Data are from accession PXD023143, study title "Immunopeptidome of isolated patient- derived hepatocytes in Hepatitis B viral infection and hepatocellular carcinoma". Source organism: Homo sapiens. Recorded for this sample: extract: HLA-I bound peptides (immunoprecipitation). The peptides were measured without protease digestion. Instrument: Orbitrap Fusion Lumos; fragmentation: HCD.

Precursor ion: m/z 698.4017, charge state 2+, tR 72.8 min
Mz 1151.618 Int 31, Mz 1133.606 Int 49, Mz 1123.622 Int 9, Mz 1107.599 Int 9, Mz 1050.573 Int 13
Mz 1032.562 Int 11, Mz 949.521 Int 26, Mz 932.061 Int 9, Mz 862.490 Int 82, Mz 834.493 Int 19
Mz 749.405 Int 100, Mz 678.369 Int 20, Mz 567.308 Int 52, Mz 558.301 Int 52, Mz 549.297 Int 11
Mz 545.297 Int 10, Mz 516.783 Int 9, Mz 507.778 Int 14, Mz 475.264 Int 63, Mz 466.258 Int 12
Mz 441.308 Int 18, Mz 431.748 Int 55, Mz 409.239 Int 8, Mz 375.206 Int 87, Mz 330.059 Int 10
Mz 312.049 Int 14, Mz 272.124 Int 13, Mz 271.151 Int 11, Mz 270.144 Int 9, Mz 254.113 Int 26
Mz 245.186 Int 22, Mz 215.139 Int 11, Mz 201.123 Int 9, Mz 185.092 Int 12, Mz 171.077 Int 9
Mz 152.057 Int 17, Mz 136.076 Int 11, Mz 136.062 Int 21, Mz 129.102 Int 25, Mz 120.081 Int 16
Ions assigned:
245.186 y2 +LL
271.151 b2 +RN
678.369 b6
749.405 b7 +A
375.206 b7^2
862.490 b8 +I
431.748 b8^2
949.521 b9 +S
475.264 b9^2
1050.573 b10 +T
1151.618 b11 +T
466.258 b9-H2O^2
1032.562 b10-H2O
516.783 b10-H2O^2
1133.606 b11-H2O
567.308 b11-H2O^2
834.493 a8
1123.622 a11
201.123 int(IS)
215.139 int(TL)
Leading candidate: RNPPVNAISTTLL
Estimated confidence: very strong
Next best: none close
Formula: C61H106N18O19 | Monoisotopic mass: 1394.7882 Da | Precursor error: +0.5 ppm | Bond coverage: 7 of 12 | Source protein: Peroxisomal bifunctional enzyme (EHHADH, Q08426) | Species: Homo sapiens | Neutral mass: 1394.789 Da | Residues the ladder does not order: R1-N2, P3-N6